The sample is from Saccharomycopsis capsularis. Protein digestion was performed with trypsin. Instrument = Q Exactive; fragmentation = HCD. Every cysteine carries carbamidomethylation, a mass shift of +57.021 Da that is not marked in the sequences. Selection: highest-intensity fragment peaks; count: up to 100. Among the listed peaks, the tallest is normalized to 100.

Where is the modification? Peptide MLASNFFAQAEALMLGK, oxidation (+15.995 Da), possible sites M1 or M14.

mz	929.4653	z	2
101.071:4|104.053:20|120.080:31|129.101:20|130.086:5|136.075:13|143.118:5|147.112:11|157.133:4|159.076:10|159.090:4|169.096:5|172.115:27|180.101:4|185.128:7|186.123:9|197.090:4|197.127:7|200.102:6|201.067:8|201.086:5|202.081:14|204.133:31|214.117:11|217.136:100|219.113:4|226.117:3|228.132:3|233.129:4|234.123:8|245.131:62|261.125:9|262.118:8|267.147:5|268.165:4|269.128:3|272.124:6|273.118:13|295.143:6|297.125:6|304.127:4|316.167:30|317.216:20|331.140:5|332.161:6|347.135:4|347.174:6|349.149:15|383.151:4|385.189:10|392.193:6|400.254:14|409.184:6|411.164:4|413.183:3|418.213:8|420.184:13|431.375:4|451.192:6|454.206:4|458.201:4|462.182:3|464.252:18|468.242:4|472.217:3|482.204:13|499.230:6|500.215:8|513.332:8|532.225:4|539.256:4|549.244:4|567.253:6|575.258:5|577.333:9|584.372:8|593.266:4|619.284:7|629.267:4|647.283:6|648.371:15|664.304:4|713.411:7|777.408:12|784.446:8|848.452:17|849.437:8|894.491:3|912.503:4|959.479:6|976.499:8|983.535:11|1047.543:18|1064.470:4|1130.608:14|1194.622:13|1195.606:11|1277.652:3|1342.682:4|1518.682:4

The signal assigned to b(2) at 245.131, b(3) at 316.167 and y(4) at 464.252 is compatible with M14 and not with M1. Site assignment: M14 (MLASNFFAQAEALM(ox)LGK).

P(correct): 99%
Ion assignments: {"y(1)": 147.112, "y(2)": 204.133, "y(3)": 317.216, "y(4)": 464.252, "y(5)": 577.333, "y(6)": 648.371, "y(7)": 777.408, "y(8)": 848.452, "y(9)": 976.499, "y(10)": 1047.543, "y(11)": 1194.622, "b(2)": 245.131, "b(3)": 316.167, "b(6)": 664.304, "y(1)-H2O": 129.101, "y(1)-NH3": 130.086, "y(2)-H2O": 186.123, "y(4)-CH4SO": 400.254, "y(6)-CH4SO": 584.372, "y(7)-CH4SO": 713.411, "y(9)-NH3": 959.479, "y(11)-CH4SO": 1130.608, "b(4)-H2O": 385.189, "b(5)-H2O": 499.230, "b(5)-NH3": 500.215, "b(6)-NH3": 647.283, "b(10)-NH3": 1064.470, "a(2)": 217.136, "LA-CO internal": 157.133, "AS internal": 159.076, "LA internal": 185.128, "AQ internal": 200.102, "AE internal": 201.086, "SN internal": 202.081, "FA internal": 219.113, "LM(ox)-CO internal": 233.129, "NF-CO internal": 234.123, "LM(ox) internal": 261.125, "NF internal": 262.118, "FF-CO internal": 267.147, "AEA internal": 272.124, "ASN internal": 273.118, "FF internal": 295.143, "SNF-H2O internal": 331.140, "ALM(ox) internal": 332.161, "SNF internal": 349.149, "NFF internal": 409.184, "ASNF internal": 420.184, "imm. Q": 101.071, "imm. M": 104.053, "imm. F": 120.080}